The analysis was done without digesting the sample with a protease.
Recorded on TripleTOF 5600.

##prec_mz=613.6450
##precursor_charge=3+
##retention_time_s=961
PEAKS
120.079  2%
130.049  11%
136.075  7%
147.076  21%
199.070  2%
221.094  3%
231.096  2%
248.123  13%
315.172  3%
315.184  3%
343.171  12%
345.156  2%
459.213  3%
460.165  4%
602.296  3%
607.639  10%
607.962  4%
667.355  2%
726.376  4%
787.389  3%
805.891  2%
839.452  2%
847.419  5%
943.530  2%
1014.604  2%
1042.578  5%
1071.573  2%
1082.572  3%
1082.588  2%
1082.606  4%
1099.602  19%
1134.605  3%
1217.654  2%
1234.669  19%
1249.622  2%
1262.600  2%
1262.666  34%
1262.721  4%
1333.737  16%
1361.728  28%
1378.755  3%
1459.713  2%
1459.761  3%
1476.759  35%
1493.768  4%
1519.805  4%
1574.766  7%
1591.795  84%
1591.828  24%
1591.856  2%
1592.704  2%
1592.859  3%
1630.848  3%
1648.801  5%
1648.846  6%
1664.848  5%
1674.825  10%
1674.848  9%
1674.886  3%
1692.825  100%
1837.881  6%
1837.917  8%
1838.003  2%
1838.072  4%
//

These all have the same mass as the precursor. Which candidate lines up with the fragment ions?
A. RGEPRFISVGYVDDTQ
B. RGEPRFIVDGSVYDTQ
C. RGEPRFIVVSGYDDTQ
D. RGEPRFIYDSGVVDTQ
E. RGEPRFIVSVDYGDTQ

The answer is RGEPRFISVGYVDDTQ, option A. Matched fragment ions of the b and y series: 10 for A, 6 for B, 7 for C, 7 for D and 7 for E.

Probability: 0.99
Explained peaks: b15 at 1692.825, b14 at 1591.795, b13 at 1476.759, b11 at 1262.666, b12 at 1361.728, y1 at 147.076, b10 at 1099.602, a11 at 1234.669, a12 at 1333.737, y2 at 248.123, b3 at 343.171, y1-NH3 at 130.049, b15-H2O at 1674.825, prec-H2O³⁺ at 607.639, b14-NH3 at 1574.766, imm. Y at 136.075, b9 at 1042.578, a15 at 1664.848, prec-NH3³⁺ at 607.962, y4-H2O at 460.165, b6-NH3 at 726.376, b10-NH3 at 1082.572, a3 at 315.172, b14-H2O²⁺ at 787.389, GY internal at 221.094, imm. F at 120.079, b13-NH3 at 1459.713, y2-NH3 at 231.096, b7-NH3 at 839.452